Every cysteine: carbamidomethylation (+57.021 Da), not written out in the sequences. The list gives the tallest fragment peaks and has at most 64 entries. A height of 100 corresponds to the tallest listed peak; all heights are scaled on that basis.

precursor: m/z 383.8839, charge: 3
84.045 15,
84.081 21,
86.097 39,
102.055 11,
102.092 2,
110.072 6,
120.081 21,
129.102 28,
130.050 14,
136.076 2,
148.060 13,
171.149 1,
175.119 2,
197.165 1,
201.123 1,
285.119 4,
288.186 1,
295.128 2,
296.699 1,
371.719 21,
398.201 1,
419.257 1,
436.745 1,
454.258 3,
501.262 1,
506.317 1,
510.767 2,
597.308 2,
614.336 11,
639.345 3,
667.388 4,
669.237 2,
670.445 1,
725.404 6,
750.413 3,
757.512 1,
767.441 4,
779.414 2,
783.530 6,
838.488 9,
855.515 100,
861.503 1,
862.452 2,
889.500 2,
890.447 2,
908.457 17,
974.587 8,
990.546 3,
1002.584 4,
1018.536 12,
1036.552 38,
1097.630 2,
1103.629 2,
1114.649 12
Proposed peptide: LKSRRVDFE, probability 99%
Intensity explained: 69% | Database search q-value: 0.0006 | Protein match: Myosin light chain 6B (MYL6B, P14649) | Location: 117-125 | Neutral mass: 1148.630 Da | Order not fixed by the main ion series: S3-D7
Fragment matches:
84.045 15 [immonium E-H2O],
84.081 21 [immonium K-NH3],
86.097 39 [immonium L/I],
102.055 11 [immonium E],
102.092 2 [?],
110.072 6 [?],
120.081 21 [immonium F],
129.102 28 [?],
130.050 14 [y1-H2O],
136.076 2 [?],
148.060 13 [y1],
171.149 1 [?],
175.119 2 [?],
197.165 1 [?],
201.123 1 [?],
285.119 4 [?],
288.186 1 [?],
295.128 2 [y2],
296.699 1 [?],
371.719 21 [?],
398.201 1 [?],
419.257 1 [b7-H2O 2+],
436.745 1 [?],
454.258 3 [?],
501.262 1 [?],
506.317 1 [?],
510.767 2 [?],
597.308 2 [?],
614.336 11 [?],
639.345 3 [?],
667.388 4 [?],
669.237 2 [?],
670.445 1 [?],
725.404 6 [?],
750.413 3 [?],
757.512 1 [?],
767.441 4 [?],
779.414 2 [?],
783.530 6 [?],
838.488 9 [b7-NH3],
855.515 100 [b7],
861.503 1 [?],
862.452 2 [?],
889.500 2 [?],
890.447 2 [y7-H2O],
908.457 17 [y7],
974.587 8 [a8],
990.546 3 [?],
1002.584 4 [b8],
1018.536 12 [y8-H2O],
1036.552 38 [y8],
1097.630 2 [?],
1103.629 2 [?],
1114.649 12 [?]

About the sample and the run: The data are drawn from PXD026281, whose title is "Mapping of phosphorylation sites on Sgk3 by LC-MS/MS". This one is from Homo sapiens. The sample: strain: HEK 293T cells (expression host); material: purified recombinant Sgk3 protein; extract: GluC digest. enzyme=Glu-C. The instrument in this experiment was Q Exactive. The software merged each recognised isotope cluster into one peak at charge 1.